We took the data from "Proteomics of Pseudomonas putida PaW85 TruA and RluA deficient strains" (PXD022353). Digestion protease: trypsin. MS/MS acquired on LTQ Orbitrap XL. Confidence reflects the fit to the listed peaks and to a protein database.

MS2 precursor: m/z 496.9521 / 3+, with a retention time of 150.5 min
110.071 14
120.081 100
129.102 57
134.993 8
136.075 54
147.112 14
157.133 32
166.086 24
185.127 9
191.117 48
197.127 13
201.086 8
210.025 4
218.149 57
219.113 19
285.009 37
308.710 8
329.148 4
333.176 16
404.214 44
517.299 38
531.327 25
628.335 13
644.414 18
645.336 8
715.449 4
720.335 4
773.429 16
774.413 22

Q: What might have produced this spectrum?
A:
1) ALKAFIAEQIADAK, 99%

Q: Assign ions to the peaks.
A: 147.11 is y1, 218.15 is y2, 333.18 is y3, 404.21 is y4, 517.30 is y5, 185.13 is b2, 531.33 is b5, 644.41 is b6, 715.45 is b7, 129.10 is y1-H2O, 628.34 is y6-NH3, 157.13 is a2, 191.12 is int AF-CO, 201.09 is int AE, 219.11 is int AF, 329.15 is int AEQ, 120.08 is immonium F

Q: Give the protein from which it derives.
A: Isocitrate dehydrogenase [NADP] (idh, Q88FS1), residues 232 to 245.

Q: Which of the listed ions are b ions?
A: b2, b5, b6 and b7.

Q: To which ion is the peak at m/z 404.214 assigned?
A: The ion observed at m/z 404.214 is y4. It represents the last 4 residues (ADAK), charge 1+.